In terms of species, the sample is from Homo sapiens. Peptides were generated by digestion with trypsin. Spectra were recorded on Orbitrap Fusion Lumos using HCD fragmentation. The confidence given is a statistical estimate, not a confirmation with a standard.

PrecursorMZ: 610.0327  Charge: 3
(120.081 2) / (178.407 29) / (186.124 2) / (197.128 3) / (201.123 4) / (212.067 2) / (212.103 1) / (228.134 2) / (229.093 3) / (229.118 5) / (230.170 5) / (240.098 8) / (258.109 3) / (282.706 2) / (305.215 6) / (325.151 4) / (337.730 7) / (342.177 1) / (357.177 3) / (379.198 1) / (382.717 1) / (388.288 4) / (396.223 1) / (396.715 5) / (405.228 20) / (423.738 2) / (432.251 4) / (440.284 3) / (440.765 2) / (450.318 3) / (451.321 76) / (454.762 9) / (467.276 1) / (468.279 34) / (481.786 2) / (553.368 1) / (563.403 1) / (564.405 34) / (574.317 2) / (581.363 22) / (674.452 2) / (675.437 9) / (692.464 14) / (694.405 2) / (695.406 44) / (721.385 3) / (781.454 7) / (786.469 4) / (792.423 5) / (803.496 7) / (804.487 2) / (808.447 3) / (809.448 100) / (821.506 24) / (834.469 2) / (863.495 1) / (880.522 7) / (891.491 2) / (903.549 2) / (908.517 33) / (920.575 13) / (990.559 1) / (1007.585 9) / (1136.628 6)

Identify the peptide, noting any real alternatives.
[+304.2071]-YLNNVVEQLK[+304.2071] (confidence 0.99)

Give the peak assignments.
int(VE-CO) 201.123, int(LN) 228.134, int(NN) 229.093, int(VE) 229.118, int(EQ-H2O) 240.098, int(EQ) 258.109, y2++ 282.706, tag ion 305.215, int(LNN) 342.177, int(VEQ) 357.177, a1 440.284, y1 451.321, b1 468.279, a2 553.368, y2 564.405, b2 581.363, y3-H2O 674.452, y3-NH3 675.437, y3 692.464, b3 695.406, a4 781.454, b4-NH3 792.423, y4-H2O 803.496, y4-NH3 804.487, b4 809.448, y4 821.506, a5 880.522, b5-NH3 891.491, y5-NH3 903.549, b5 908.517, y5 920.575, b6-NH3 990.559, b6 1007.585, b7 1136.628